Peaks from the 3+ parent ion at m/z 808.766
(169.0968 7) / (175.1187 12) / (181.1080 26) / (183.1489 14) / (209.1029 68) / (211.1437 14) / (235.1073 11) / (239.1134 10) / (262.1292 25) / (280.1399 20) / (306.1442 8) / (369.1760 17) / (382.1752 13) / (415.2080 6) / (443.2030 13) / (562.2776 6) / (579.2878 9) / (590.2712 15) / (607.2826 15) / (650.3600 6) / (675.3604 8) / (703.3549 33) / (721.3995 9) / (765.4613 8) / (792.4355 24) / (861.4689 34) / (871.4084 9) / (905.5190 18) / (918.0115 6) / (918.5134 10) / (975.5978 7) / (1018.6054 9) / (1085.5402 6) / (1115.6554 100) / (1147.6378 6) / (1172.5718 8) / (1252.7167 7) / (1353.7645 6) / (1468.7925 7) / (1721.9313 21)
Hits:
#1 HAAYFLPGVDTHPLIAASQFLR | very strong, 99%
Share of listed intensity explained: 92%; Bonds covered: 15 of 21; Protein match: Succinyl-diaminopimelate desuccinylase (COPRO5265_1515, B5Y693); Neutral mass: 2423.276 Da; Stretches of unproven order: H1-A2, P7-V9, S18-L21
Fragment annotation: [(175.1187, "y1 +R"), (650.3600, "y5"), (721.3995, "y6 +A"), (792.4355, "y7 +A"), (905.5190, "y8 +I"), (1018.6054, "y9 +L"), (1115.6554, "y10 +P"), (1252.7167, "y11 +H"), (1353.7645, "y12 +T"), (1468.7925, "y13 +D"), (1721.9313, "y16 +PGV"), (861.4689, "y16^2"), (918.0115, "y17^2 +L"), (209.1029, "b2 +HA"), (280.1399, "b3 +A"), (443.2030, "b4 +Y"), (590.2712, "b5 +F"), (703.3549, "b6 +L"), (1172.5718, "b11"), (262.1292, "b3-H2O"), (181.1080, "a2"), (415.2080, "a4"), (562.2776, "a5"), (675.3604, "a6"), (183.1489, "int LP-CO"), (211.1437, "int LP"), (235.1073, "int AY"), (239.1134, "int TH"), (306.1442, "int AAY"), (369.1760, "int PGVD"), (382.1752, "int AYF"), (607.2826, "int PGVDTH"), (918.5134, "y17^2 13C")]

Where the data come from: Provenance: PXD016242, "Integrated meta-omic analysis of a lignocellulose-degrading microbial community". Conditions of this sample: organism: SEM1b microbial consortium (Ruminiclostridium thermocellum, Coprothermobacter proteolyticus, Methanothermobacter thermautotrophicus and others); material: cells from culture; medium: spruce cellulose medium; time: 18 h. Protease used: trypsin. The measurements used Q Exactive as the mass spectrometer and HCD for fragmentation.